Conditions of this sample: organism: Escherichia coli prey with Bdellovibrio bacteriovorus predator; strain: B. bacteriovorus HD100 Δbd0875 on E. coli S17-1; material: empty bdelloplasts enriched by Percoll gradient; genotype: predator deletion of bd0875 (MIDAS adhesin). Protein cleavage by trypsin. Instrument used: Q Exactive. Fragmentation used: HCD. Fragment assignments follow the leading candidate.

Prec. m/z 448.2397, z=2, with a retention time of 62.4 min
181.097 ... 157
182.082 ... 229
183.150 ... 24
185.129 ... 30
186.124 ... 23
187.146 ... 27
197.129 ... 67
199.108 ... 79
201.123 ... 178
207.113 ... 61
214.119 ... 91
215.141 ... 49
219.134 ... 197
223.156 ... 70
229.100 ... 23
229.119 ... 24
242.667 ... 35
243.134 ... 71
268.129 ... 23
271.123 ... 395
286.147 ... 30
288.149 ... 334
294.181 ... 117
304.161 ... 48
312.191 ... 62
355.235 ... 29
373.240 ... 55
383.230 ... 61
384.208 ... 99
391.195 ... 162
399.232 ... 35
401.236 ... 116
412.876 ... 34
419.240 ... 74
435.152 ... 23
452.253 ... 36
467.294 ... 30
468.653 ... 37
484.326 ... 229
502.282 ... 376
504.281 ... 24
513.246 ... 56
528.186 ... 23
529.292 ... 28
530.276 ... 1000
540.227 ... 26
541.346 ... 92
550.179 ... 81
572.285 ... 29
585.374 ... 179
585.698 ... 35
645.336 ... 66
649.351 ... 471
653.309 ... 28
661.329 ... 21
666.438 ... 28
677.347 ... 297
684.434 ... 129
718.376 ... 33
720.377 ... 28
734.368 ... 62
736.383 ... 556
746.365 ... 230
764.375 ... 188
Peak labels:
ion	m/z
y2-H2O	201.123
LE-CO internal	215.141
y2	219.134
LE internal	243.134
b2-NH3	271.123
b2	288.149
a3	373.240
b3-NH3	384.208
b3	401.236
a4	502.282
b4-NH3	513.246
b4	530.276
a5	649.351
b5	677.347
a6	736.383
b6-H2O	746.365
b6	764.375
Ranked matches: {"MRLEFSI": "95%"}
PTMs: none; Error: +1.7 ppm; Share of listed intensity explained: 62%; Observed mass: 894.465 Da